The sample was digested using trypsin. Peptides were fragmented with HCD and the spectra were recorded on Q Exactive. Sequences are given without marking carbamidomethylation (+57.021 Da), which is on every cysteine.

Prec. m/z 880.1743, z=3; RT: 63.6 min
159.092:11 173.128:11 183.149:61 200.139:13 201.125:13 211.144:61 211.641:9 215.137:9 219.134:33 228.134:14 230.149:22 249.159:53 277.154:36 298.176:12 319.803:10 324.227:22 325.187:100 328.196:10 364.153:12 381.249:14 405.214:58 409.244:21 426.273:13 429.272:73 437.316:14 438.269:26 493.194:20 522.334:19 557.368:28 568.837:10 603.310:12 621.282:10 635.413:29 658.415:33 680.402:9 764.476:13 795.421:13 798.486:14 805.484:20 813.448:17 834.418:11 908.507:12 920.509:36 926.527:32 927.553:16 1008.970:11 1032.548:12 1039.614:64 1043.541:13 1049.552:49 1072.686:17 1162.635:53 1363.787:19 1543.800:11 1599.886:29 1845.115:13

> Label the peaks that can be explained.
219.134,y2
429.272,y4
557.368,y5
658.415,y6
805.484,y7
920.509,y8
1049.552,y9
1162.635,y10
1599.886,y14
277.154,b2
405.214,b3
603.310,b5
813.448,b7
926.527,b8
1039.614,b9
1363.787,b12
201.125,y2-H2O
908.507,b8-H2O
249.159,a2
183.149,PI-CO internal
200.139,IN-CO internal
211.144,PI internal
228.134,IN internal
230.149,TK internal
298.176,PLS internal
324.227,PIL internal
325.187,PIN internal
409.244,PTPI internal
426.273,KPLS internal
438.269,LPIN internal
493.194,EDFT internal
635.413,PTPILL internal
680.402,PINILE internal

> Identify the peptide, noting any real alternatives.
YIQPTPILLPINILEDFTKPLSL (0.99)